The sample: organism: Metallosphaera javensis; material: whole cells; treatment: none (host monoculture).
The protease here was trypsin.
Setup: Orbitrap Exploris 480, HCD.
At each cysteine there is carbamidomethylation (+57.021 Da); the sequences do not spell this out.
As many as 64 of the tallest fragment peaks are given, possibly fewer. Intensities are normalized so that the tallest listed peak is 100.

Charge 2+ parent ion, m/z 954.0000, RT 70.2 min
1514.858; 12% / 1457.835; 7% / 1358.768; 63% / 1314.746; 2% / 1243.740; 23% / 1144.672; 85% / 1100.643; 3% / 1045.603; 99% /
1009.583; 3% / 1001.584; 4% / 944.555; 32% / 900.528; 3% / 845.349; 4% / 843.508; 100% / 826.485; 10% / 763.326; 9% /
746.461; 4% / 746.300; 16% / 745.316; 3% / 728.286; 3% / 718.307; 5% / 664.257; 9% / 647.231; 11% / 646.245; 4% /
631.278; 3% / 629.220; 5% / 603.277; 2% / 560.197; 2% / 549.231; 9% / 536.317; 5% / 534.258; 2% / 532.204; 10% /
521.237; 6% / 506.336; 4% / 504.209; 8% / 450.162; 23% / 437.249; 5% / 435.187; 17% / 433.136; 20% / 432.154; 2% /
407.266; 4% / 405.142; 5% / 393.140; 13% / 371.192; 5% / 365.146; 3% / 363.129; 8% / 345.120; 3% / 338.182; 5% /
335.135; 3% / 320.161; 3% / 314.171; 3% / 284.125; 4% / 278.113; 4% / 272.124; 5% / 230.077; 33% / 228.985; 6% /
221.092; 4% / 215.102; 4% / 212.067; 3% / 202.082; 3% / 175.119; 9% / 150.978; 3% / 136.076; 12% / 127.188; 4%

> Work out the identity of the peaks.
136.08,Y immonium
175.12,y1
202.08,a2
212.07,b2-H2O
215.10,int VD
221.09,int YG
230.08,b2
272.12,int GVD
278.11,int NY
314.17,int VDV
320.16,int YGV
335.14,int NYG
338.18,y2
365.15,a3
371.19,int GVDV
393.14,b3
407.27,int PPIV
432.15,b4-H2O
433.14,b4-NH3
435.19,int YGVD
437.25,y3
450.16,b4
506.34,int PPIVV
521.24,a5
532.20,b5-NH3
536.32,y4
549.23,b5
646.25,b6-H2O
647.23,b6-NH3
664.26,b6
745.32,b7-H2O
746.30,b7-NH3
746.46,y6
763.33,b7
826.49,y7-NH3
843.51,y7
944.56,y8
1045.60,y9
1144.67,y10
1243.74,y11
1358.77,y12
1457.84,y13
1514.86,y14

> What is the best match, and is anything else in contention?
DNYGVDVVTTPPIVVYR (very high)